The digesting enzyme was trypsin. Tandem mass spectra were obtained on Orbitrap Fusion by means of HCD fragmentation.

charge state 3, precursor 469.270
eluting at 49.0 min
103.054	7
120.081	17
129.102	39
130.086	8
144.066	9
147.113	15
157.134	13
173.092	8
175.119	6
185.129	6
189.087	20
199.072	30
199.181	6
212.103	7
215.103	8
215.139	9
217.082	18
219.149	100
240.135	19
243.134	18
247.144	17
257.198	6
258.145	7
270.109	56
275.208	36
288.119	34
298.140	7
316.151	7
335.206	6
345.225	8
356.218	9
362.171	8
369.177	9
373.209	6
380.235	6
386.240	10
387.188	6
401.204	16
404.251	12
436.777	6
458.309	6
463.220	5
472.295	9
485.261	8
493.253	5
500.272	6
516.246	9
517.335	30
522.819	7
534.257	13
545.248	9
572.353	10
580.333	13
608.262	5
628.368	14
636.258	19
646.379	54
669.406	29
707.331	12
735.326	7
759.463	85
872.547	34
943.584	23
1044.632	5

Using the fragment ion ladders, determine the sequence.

Precursor m/z 469.270 at 3+ works out to 1404.788 Da neutral mass.

Series: y; read from: C-terminus; start: water plus a proton (19.018):
y1 147.113: +128.095 = K
y2 275.208: +128.095 = K
y3 404.251: +129.043 = E
y4 517.335: +113.084 = L/I
y5 646.379: +129.044 = E
y6 759.463: +113.084 = L/I
y7 872.547: +113.084 = L/I
y8 943.584: +71.037 = A
y9 1044.632: +101.048 = T
Spacing between the final y ion and MH+: 361.16 = an unread stretch

b-ion ladder, read starting at the N-terminus, from a single proton (1.007):
b2 247.144: +246.137 = a mass that would fit F + V
b3 362.171: +115.027 = D
b4 463.220: +101.049 = T
b5 534.257: +71.037 = A

Partial sequence: <gap 246.137>DTALLELEKK. Leu and Ile weigh the same, so both are written L.

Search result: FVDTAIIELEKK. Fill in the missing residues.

- FV: calculated 246.137, observed 246.137
Total: 1404.786 Da calculated, 1404.788 Da from the precursor.

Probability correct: 99%
Labelled peaks:
147.113  y1
275.208  y2
404.251  y3
517.335  y4
646.379  y5
759.463  y6
380.235  y6^2
872.547  y7
436.777  y7^2
943.584  y8
472.295  y8^2
1044.632  y9
522.819  y9^2
580.333  y10^2
247.144  b2
362.171  b3
463.220  b4
534.257  b5
129.102  y1-18
130.086  y1-17
257.198  y2-18
386.240  y3-18
628.368  y5-18
516.246  b5-18
219.149  a2
157.134  internal AI-28
173.092  internal TA
185.129  internal AI
189.087  internal DT-28
199.072  internal DT-18
215.103  internal VD
215.139  internal IE-28
217.082  internal DT
240.135  internal EK-18
243.134  internal IE
258.145  internal EK
270.109  internal DTA-18
288.119  internal DTA
298.140  internal VDT-18
316.151  internal VDT
356.218  internal IIE
387.188  internal VDTA
401.204  internal DTAI
485.261  internal IELE
500.272  internal ELEK
120.081  imm F